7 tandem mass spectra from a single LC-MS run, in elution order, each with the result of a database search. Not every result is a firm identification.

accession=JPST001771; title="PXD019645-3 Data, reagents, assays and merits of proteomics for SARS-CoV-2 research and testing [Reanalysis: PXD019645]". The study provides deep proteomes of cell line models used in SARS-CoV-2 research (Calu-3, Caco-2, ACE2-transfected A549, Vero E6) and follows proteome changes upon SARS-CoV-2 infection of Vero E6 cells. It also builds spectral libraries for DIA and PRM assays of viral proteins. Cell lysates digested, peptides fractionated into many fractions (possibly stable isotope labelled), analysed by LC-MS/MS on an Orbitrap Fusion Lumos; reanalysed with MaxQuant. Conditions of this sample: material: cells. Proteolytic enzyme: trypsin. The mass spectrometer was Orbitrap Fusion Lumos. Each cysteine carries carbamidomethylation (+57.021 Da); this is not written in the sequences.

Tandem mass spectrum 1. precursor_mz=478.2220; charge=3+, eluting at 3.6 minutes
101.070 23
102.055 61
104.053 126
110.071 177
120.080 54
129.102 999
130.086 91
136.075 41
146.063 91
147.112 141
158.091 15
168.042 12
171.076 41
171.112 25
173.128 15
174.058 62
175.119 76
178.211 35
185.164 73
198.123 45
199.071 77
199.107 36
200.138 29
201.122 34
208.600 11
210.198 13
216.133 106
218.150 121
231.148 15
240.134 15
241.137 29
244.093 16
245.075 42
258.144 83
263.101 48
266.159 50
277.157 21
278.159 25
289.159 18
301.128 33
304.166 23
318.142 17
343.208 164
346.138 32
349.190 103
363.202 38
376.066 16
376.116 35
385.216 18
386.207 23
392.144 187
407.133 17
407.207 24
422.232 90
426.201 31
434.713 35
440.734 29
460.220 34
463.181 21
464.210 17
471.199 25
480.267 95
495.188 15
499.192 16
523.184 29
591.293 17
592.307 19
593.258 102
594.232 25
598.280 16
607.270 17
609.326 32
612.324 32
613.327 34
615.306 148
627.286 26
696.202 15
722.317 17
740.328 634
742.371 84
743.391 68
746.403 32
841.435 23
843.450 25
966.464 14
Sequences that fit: no confident match

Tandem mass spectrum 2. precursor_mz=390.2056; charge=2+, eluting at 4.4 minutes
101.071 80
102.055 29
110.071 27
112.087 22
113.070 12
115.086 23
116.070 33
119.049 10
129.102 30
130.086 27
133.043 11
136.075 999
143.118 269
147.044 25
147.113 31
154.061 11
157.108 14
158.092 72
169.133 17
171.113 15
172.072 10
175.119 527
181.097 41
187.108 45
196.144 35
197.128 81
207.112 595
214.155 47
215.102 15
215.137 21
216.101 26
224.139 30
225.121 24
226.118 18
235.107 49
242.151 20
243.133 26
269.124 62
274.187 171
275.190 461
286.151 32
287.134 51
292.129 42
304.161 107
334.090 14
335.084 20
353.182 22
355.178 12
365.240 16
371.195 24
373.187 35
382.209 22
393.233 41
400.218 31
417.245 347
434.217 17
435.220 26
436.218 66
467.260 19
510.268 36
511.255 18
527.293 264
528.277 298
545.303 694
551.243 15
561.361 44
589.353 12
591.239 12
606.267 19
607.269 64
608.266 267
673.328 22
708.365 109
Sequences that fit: no reliable match

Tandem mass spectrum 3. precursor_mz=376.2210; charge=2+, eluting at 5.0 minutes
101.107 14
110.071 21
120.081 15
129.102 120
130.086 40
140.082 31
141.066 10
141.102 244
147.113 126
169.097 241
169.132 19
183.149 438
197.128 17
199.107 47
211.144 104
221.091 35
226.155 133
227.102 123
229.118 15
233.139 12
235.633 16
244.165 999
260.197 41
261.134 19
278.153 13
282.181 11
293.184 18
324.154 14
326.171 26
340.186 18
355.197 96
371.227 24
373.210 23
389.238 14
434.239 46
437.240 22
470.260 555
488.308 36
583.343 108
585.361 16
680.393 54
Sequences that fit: {"APIPEPK": 0.90}
Fragment annotation:
Imm-K	101.11
y1-H2O	129.10
y1-NH3	130.09
a2	141.10
y1	147.11
b2	169.10
internal PI-CO	183.15
internal PE-CO	199.11
internal PI	211.14
y2-H2O	226.16
internal PE	227.10
y4++	235.63
y2	244.17
b3	282.18
internal PEP	324.15
internal IPE	340.19
y3-H2O	355.20
y3	373.21
internal PIPE	437.24
y4	470.26
y5	583.34
y6	680.39

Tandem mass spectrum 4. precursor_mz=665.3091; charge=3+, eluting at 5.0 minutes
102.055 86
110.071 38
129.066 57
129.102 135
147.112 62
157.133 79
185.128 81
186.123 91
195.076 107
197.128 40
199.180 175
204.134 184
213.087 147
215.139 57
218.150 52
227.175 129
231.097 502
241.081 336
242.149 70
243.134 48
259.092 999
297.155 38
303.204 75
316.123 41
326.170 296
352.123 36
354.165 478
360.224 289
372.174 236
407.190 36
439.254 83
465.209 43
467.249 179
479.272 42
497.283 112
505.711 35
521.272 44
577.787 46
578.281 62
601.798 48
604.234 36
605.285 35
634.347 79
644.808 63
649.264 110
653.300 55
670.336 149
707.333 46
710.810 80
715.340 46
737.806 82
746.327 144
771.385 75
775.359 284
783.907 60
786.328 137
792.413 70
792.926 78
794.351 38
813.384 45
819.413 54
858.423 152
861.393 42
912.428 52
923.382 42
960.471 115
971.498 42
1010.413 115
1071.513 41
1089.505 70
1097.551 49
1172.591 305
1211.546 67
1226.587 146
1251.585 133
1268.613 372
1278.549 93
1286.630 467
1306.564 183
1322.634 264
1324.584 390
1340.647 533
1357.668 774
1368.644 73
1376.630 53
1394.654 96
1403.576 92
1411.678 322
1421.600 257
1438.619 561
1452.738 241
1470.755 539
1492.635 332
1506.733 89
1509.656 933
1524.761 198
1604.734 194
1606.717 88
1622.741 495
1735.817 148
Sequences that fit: no peptide assigned

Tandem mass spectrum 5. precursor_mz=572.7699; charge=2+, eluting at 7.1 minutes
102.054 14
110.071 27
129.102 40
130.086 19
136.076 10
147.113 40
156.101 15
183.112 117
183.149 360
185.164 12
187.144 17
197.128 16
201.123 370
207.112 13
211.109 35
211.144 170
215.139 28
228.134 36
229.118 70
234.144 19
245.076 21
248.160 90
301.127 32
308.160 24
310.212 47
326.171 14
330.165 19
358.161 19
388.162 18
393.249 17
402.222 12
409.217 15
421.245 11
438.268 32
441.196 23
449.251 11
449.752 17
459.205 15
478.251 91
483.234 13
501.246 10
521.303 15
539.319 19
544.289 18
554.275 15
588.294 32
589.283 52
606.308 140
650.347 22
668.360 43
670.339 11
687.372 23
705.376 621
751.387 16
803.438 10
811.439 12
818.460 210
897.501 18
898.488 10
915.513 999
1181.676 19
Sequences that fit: unknown

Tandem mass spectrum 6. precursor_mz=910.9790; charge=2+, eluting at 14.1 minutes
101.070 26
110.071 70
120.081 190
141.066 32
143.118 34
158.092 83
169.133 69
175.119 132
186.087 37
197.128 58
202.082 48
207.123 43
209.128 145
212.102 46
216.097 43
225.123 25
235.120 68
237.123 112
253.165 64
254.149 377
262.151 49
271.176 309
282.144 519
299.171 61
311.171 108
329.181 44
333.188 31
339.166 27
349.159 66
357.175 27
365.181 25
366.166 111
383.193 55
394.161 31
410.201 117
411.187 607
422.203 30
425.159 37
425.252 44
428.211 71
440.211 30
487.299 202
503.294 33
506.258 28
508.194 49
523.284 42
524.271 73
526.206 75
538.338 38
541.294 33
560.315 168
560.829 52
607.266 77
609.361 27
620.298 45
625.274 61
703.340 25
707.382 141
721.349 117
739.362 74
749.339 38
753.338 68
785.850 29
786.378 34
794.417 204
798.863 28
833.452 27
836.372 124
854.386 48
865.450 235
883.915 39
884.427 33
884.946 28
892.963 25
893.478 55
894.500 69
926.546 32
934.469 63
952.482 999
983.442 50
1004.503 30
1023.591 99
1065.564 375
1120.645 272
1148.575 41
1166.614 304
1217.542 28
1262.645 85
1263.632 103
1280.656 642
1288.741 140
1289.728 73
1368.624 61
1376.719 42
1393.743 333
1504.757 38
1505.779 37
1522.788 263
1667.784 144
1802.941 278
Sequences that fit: unidentified

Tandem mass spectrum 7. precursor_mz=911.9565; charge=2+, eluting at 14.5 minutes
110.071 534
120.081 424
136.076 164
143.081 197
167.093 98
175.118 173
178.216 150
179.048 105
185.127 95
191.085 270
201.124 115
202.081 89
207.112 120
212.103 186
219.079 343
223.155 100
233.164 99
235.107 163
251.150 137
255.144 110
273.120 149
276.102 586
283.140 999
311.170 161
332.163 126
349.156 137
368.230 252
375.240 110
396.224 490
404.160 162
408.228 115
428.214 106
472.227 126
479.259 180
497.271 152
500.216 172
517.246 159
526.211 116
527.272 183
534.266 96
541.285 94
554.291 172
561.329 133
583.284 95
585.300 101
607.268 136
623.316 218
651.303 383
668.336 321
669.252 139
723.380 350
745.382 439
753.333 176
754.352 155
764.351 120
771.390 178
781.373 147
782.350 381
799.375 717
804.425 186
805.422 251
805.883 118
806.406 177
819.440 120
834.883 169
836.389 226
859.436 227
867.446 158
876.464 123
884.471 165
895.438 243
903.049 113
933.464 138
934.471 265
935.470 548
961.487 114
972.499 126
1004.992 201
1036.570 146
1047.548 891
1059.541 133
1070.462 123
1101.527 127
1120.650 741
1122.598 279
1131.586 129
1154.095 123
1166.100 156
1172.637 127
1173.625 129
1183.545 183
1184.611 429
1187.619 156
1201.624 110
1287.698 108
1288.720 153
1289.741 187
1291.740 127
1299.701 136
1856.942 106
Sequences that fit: none found